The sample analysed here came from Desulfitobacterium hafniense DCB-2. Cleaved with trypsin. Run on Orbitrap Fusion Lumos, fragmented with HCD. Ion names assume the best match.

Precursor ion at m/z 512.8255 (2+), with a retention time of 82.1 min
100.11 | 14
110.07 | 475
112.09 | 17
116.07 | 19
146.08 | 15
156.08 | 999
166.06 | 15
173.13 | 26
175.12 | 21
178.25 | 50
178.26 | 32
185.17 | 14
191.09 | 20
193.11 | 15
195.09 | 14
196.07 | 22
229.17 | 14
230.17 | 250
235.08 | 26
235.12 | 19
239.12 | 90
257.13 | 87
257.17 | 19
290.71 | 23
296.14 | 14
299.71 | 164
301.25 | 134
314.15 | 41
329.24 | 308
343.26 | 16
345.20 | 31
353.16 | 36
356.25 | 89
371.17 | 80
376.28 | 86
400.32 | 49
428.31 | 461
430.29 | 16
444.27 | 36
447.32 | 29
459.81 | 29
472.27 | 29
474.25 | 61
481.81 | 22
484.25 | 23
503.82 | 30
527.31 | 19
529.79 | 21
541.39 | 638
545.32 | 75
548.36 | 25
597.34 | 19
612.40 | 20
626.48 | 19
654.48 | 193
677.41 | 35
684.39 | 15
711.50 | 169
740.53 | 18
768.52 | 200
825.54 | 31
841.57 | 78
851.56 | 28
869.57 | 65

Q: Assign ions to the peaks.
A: 110.07: Imm-H | 156.08: y_1 | 230.17: intact tag | 239.12: y_2-H2O | 257.13: y_2 | 296.14: y_3-H2O | 301.25: a_1 | 314.15: y_3 | 329.24: b_1 | 353.16: y_4-H2O | 371.17: y_4 | 400.32: a_2 | 428.31: b_2 | 484.25: y_5 | 503.82: precursor-H2O++ | 541.39: b_3 | 597.34: y_6 | 626.48: a_4 | 654.48: b_4 | 711.50: b_5 | 740.53: a_6 | 768.52: b_6 | 841.57: a_7 | 851.56: b_7-H2O | 869.57: b_7

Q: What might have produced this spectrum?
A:
1. (tmt)-VVLIGGTH	99%

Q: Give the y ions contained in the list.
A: y1, y2, y3, y4, y5 and y6.

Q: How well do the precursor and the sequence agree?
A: +8.3 ppm, based on a calculated m/z of 512.8213.